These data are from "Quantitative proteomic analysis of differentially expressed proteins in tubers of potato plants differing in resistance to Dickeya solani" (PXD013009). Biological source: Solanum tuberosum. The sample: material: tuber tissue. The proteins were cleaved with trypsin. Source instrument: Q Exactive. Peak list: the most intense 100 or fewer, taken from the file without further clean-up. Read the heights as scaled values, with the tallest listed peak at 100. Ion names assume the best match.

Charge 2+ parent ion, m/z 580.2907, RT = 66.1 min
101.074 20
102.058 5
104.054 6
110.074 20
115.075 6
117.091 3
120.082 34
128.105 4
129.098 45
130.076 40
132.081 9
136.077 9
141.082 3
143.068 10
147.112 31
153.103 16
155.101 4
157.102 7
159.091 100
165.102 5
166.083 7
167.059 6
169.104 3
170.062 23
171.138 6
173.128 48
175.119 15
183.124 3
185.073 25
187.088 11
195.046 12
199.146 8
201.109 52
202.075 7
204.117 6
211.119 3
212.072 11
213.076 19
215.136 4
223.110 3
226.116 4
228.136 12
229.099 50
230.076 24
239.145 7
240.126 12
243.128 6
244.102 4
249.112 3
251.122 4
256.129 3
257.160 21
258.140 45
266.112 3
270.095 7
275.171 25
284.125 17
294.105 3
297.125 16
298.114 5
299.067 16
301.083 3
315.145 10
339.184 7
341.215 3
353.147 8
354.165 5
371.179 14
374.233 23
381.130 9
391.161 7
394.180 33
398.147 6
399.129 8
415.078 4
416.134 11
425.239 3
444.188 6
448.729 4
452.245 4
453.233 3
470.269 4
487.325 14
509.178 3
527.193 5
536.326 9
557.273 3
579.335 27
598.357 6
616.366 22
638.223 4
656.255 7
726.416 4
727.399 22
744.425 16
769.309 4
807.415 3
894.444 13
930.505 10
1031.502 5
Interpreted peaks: y1 (147.112) | y2 (275.171) | y3 (374.233) | y4 (487.325) | y5 (616.366) | y6 (744.425) | y7 (930.505) | b2 (230.076) | y2-H2O (257.160) | y2-NH3 (258.140) | y5-H2O (598.357) | y6-H2O (726.416) | y6-NH3 (727.399) | b3-H2O (398.147) | b3-NH3 (399.129) | b4-NH3 (527.193) | b6-NH3 (769.309) | internal LVQ (341.215) | internal WQE (444.188) | internal WQEL (557.273) | imm. W (159.091)
Sequence: DNWQELVQK
Confidence: very high, 99%
Runners-up: none
Theoretical neutral mass: 1158.5669 Da; Precursor error: -0.1 ppm; Explained intensity: 31%; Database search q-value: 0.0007; Observed mass: 1158.567 Da